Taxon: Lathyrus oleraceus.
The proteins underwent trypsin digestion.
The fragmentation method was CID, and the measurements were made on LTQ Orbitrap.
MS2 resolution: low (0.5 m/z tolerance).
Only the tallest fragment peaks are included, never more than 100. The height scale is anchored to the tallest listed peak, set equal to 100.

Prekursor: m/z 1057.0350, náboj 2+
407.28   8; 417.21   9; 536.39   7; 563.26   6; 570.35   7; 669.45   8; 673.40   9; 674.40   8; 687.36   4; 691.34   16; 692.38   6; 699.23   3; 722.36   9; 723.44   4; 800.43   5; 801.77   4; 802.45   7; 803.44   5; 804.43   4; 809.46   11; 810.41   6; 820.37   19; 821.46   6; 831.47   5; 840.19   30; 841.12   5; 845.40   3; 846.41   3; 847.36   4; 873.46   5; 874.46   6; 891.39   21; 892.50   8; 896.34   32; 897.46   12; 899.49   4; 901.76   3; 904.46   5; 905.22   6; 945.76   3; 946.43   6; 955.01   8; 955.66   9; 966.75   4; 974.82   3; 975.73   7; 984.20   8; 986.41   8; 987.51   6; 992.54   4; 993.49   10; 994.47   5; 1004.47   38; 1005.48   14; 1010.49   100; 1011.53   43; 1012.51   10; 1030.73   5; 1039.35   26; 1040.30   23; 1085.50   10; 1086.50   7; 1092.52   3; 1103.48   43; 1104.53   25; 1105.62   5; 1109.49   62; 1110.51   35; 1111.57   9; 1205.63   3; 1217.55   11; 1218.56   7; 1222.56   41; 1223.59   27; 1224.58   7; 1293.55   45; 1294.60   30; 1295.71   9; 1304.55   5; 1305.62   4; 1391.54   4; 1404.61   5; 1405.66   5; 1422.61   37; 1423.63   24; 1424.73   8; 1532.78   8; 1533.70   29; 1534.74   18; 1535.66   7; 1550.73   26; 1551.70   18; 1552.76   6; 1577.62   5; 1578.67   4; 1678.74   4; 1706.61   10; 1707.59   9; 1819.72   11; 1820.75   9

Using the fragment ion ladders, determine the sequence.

The precursor ion (m/z 1057.0350, charge 2+) has a neutral mass of 2112.055 Da.

From a start of water plus a proton (19.018), the y ions read from the C-terminal end:
y? 407.28: +388.26 = a gap that this step does not resolve
y? 536.39: +129.11 = E
y? 722.36: +185.97 = W
y? 809.46: +87.10 = S
y? 896.34: +86.88 = S
y? 1010.49: +114.15 = N
y? 1109.49: +99.00 = V
y? 1222.56: +113.07 = L/I
y? 1293.55: +70.99 = A
y? 1422.61: +129.06 = E
y? 1550.73: +128.12 = K/Q
Beyond the last y ion, up to the whole peptide (MH+): 562.33 = a gap that this step does not resolve

Reading from the N-terminal end, the b series starts at a proton (1.007):
b? 563.26: +562.25 = a gap that this step does not resolve
b? 691.34: +128.08 = K/Q
b? 820.37: +129.03 = E
b? 891.39: +71.02 = A
b? 1004.47: +113.08 = L/I
b? 1103.48: +99.01 = V
b? 1217.55: +114.07 = N
b? 1304.55: +87.00 = S
b? 1391.54: +86.99 = S
b? 1577.62: +186.08 = W
b? 1706.61: +128.99 = E
b? 1819.72: +113.11 = L/I
From the final b ion to the full peptide (MH+, water subtracted): 275.33 = tentatively F + K/Q, or K/Q + M(+15.99), order unknown

The steps fix <562.25>(K/Q)EALVNSSWEL<275.33>, where a mass stands for residues that they leave open. Any L could be I.

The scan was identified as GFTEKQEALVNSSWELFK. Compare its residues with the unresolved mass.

The gap of 562.25 is GFTEK, calculated 562.275.
The gap of 275.33 is FK, calculated 275.163.
The whole peptide comes to 2112.053 Da, against 2112.055 measured.

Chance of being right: 0.99
Labelled peaks: 1010.49: y(8); 1109.49: y(9); 1293.55: y(11); 1103.48: b(10); 1011.53: y(8) isotope; 1222.56: y(10); 1004.47: b(9); 1422.61: y(12); 1110.51: y(9) isotope; 896.34: y(7); 840.19: y(14) 2+; 1294.60: y(11) isotope; 1533.70: y(13)-NH3; 1223.59: y(10) isotope; 1550.73: y(13); 1104.53: b(10) isotope; 1423.63: y(12) isotope; 891.39: b(8); 820.37: b(7); 1534.74: y(13)-NH3 isotope; 1551.70: y(13) isotope; 691.34: b(6); 1005.48: b(9) isotope; 897.46: y(7) isotope; 809.46: y(6); 1217.55: b(11); 1819.72: b(16); 993.49: y(8)-NH3; 1706.61: b(15); 1085.50: b(10)-H2O; 1820.75: b(16) isotope; 1707.59: b(15) isotope; 673.40: b(6)-H2O; 722.36: y(5); 417.21: b(4)-H2O; 1532.78: y(13)-H2O; 407.28: y(3); 986.41: b(9)-H2O; 892.50: b(8) isotope; 955.01: y(16) 2+; 536.39: y(4); 1218.56: b(11) isotope; 802.45: b(7)-H2O; 810.41: y(6) isotope; 563.26: b(5); 821.46: b(7) isotope; 874.46: b(8)-NH3; 692.38: b(6) isotope; 873.46: b(8)-H2O; 994.47: y(8)-NH3 isotope; 904.46: y(15) 2+; 1304.55: b(12); 1405.66: y(12)-NH3; 1404.61: y(12)-H2O; 1577.62: b(14); 1578.67: b(14) isotope; 1391.54: b(13); 723.44: y(5) isotope; 1305.62: b(12) isotope; 1092.52: y(9)-NH3; 1205.63: y(10)-NH3